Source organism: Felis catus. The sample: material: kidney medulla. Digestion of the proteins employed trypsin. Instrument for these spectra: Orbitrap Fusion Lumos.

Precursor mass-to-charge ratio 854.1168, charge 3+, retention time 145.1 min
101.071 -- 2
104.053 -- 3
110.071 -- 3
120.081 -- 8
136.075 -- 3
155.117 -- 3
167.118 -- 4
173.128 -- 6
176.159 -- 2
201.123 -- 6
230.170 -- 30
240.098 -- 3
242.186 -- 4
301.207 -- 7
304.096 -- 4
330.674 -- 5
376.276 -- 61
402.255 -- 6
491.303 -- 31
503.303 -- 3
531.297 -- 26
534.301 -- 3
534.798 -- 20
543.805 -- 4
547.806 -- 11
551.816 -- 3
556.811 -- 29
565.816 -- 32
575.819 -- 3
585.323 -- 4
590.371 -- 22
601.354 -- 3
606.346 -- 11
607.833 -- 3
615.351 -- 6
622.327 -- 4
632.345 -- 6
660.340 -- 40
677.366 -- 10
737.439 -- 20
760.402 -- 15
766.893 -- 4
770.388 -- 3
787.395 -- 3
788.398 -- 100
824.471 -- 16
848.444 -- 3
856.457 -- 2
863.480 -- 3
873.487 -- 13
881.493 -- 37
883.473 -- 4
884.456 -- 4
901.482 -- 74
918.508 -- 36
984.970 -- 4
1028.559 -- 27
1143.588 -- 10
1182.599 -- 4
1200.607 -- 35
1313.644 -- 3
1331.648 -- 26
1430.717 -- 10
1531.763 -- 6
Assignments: 101.07 = immonium Q | 104.05 = immonium M | 120.08 = immonium F | 173.13 = int TV-CO | 201.12 = int TV | 230.17 = intact tag | 304.10 = int MGD | 376.28 = y1 | 491.30 = y2 | 556.81 = b8-H2O++ | 565.82 = b8++ | 590.37 = y3 | 606.35 = b9-H2O++ | 615.35 = b9++ | 737.44 = y4 | 766.89 = b12++ | 824.47 = y5 | 848.44 = precursor-NH3+++ | 863.48 = y6-H2O | 881.49 = y6 | 1028.56 = y7 | 1143.59 = y8 | 1182.60 = y9-H2O | 1200.61 = y9 | 1313.64 = y10-H2O | 1331.65 = y10 | 1430.72 = y11 | 1531.76 = y12
Best candidate: ATEEQLK(+229.16)TVMGDFGSFVDK(+229.16) (high)
PTMs: a TMT 6/10/11-plex tag on K7 and a TMT 6/10/11-plex tag on K19
Calculated mass: 2559.3296 Da
Bond coverage: 12 of 18
Protein: Albumin (ALB, P49064)
Protein positions: 563-581
Species: Felis catus